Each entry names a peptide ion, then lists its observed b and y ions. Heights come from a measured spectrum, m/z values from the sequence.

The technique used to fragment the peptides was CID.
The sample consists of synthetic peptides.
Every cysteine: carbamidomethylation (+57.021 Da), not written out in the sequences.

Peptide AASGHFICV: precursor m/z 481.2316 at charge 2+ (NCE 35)
143.081 1 b2+
278.117 44 y2+
342.677 2 b7++
366.679 3 y6++
391.201 2 y3+
410.195 12 y7++
422.692 100 b8++
424.194 5 b5+
445.713 2 y8++
538.269 1 y4+
571.262 2 b6+
684.346 55 b7+
732.350 2 y6+
819.382 14 y7+
844.377 26 b8+

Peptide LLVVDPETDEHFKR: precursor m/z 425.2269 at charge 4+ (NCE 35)
227.175 40 b2+
311.491 5 y7+++
326.244 17 b3+
358.696 5 y5++
386.856 63 y9+++
416.209 27 y6++
458.221 7 y11+++
466.733 100 y7++
528.939 7 y13+++
531.254 10 y8++
540.339 30 b5+
579.781 23 y9++
587.341 2 y4+
637.392 32 b6+
686.828 4 y11++
766.435 2 b7+

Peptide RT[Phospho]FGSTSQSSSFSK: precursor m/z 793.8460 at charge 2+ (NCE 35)
234.145 12 y2+
338.122 69 b2+
381.213 22 y3+
385.688 1 y7++
409.166 4 b7++
429.204 1 y8++
468.245 34 y4+
473.195 2 b8++
479.727 3 y9++
485.191 5 b3+
516.711 6 b9++
523.243 3 y10++
542.212 20 b4+
551.754 6 y11++
555.277 29 y5+
560.227 8 b10++
603.743 2 b11++
625.288 6 y12++
629.244 9 b5+
642.309 49 y6+
677.277 4 b12++
715.795 7 y13++
720.793 25 b13++
730.292 40 b6+
770.368 22 y7+
817.324 4 b7+
857.400 33 y8+
945.383 17 b8+
958.448 23 y9+
1032.415 3 b9+
1045.480 22 y10+
1102.501 47 y11+
1119.447 2 b10+
1206.479 4 b11+
1249.570 100 y12+
1353.547 12 b12+
1430.583 5 y13+
1440.579 10 b13+